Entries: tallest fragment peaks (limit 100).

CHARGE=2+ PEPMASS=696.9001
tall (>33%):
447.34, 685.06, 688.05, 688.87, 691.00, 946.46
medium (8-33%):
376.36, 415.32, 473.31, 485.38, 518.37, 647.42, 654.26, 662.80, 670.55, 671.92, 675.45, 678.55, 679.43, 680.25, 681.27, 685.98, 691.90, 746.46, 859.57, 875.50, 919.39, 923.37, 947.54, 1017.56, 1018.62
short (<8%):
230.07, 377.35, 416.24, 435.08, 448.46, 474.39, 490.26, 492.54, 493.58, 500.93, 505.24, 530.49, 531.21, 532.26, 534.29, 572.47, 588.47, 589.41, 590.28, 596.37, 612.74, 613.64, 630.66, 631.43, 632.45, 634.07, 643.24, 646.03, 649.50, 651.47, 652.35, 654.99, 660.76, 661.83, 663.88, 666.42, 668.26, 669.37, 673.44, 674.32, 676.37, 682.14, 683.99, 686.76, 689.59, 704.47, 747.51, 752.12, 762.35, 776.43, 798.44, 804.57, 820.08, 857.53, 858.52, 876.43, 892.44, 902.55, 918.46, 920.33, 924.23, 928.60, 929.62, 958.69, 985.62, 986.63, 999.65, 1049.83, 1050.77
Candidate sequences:
* DGVYVLDLAAK(tmt) (near certain, 99%)
Mods: a TMT 6/10/11-plex tag on K11 | Calculated monoisotopic mass: 1391.7863 Da | Explained intensity: 38% | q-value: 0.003 | Source protein: ATP-citrate synthase (ACLY, P53396) | Residues: 210-220 | Organism: Homo sapiens | Neutral mass: 1391.786 Da
Assigned peaks: 376.36 is y1, 447.34 is y2, 518.37 is y3, 631.43 is y4, 746.46 is y5, 859.57 is y6, 958.69 is y7, 534.29 is b5, 647.42 is b6, 762.35 is b7, 875.50 is b8, 946.46 is b9, 1017.56 is b10, 857.53 is b8-H2O, 928.60 is b9-H2O, 688.05 is prec-H2O++, 377.35 is y1 isotope, 448.46 is y2 isotope, 632.45 is y4 isotope, 747.51 is y5 isotope, 876.43 is b8 isotope, 929.62 is b9-H2O isotope, 947.54 is b9 isotope, 1018.62 is b10 isotope

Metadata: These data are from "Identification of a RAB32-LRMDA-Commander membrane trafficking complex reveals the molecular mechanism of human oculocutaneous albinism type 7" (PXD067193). The sample derives from Homo sapiens. The sample: material: GFP-trap pulldown from cultured cells; treatment: GFP-trap pull-down; method: TMT 10plex, high-pH fractionated, SPS-MS3, Proteome Discoverer result file. Proteins were proteolysed with trypsin. Fragmentation was done with CID. Fragment masses are of low resolution, good to about 0.5 m/z.